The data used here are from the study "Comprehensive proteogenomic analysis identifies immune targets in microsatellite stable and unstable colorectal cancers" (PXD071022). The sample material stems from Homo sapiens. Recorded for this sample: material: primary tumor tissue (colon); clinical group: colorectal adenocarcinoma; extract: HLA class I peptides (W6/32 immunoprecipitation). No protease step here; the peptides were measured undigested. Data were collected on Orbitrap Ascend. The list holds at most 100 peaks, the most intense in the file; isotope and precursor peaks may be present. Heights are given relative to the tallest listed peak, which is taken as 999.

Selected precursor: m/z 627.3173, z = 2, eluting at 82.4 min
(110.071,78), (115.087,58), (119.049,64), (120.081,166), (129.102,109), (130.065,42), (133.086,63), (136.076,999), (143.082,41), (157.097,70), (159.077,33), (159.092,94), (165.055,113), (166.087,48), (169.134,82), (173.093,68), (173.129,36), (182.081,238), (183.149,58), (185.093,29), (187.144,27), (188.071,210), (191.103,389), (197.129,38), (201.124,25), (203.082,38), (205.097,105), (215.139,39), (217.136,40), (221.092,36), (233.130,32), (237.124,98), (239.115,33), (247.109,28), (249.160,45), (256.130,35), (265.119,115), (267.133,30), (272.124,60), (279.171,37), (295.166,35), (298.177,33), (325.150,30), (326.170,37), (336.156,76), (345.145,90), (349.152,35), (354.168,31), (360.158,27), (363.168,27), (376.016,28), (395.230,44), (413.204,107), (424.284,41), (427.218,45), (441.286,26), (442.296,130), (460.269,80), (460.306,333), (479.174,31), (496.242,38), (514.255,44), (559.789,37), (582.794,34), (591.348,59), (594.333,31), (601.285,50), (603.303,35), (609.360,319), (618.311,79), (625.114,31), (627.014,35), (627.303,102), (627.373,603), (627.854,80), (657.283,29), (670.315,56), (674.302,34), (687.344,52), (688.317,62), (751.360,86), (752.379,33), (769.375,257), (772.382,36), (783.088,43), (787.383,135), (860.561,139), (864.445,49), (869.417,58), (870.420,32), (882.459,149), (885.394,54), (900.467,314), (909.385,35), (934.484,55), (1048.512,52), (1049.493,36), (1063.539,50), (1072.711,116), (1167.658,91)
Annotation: 191.103 y2; 354.168 y3; 185.093 b2; 298.177 b3; 413.204 b4; 514.255 b5; 601.285 b6; 688.317 b7; 787.383 b8; 900.467 b9; 1063.539 b10; 173.093 y2-H2O; 336.156 y3-H2O; 496.242 b5-H2O; 670.315 b7-H2O; 769.375 b8-H2O; 882.459 b9-H2O; 157.097 a2; 618.311 precursor-H2O++; 326.170 internal PLD; 427.218 internal PLDT; 136.076 Y immonium
Assignment: SPLDTSSVLYTA
Probability: 99%
Also possible: nothing close
Chemical formula: C55H88N12O21
Theoretical neutral mass: 1252.6187 Da
Precursor mass error: +1.1 ppm
Intensity explained: 35%
Cleavages seen: 9 of 11
Observed mass: 1252.620 Da
Residues whose order the peaks leave open: S1-P2, T11-A12